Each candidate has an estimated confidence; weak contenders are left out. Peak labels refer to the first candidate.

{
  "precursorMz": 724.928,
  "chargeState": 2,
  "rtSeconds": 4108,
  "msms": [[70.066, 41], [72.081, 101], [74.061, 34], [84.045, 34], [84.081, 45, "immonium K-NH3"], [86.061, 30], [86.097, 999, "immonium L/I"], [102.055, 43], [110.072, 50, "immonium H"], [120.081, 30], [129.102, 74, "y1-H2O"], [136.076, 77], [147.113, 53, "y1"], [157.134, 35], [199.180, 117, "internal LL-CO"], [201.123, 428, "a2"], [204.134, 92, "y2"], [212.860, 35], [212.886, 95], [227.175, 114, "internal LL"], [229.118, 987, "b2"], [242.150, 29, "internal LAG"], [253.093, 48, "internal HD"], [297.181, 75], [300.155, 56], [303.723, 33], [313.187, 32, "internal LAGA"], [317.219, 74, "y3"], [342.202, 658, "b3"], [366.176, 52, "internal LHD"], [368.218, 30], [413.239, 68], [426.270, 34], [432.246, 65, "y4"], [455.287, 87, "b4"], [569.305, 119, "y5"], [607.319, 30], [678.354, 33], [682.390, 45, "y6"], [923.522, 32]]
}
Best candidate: DLLLAGALLHDLGK
Confidence: 99%
Chemical formula: C66H113N17O19; Intensity explained: 81%; Neutral mass: 1447.841 Da

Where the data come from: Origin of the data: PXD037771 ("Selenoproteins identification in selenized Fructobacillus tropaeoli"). Sampled organism(s): Fructobacillus tropaeoli. The sample: strain: CRL 2034; material: cell-free extract; medium: MRSf; time: 24 h growth; extract: size-exclusion chromatography selenium peak fraction, trypsin digest. Proteolytic enzyme: trypsin. The instrument in this experiment was Q Exactive HF; ions were fragmented by HCD.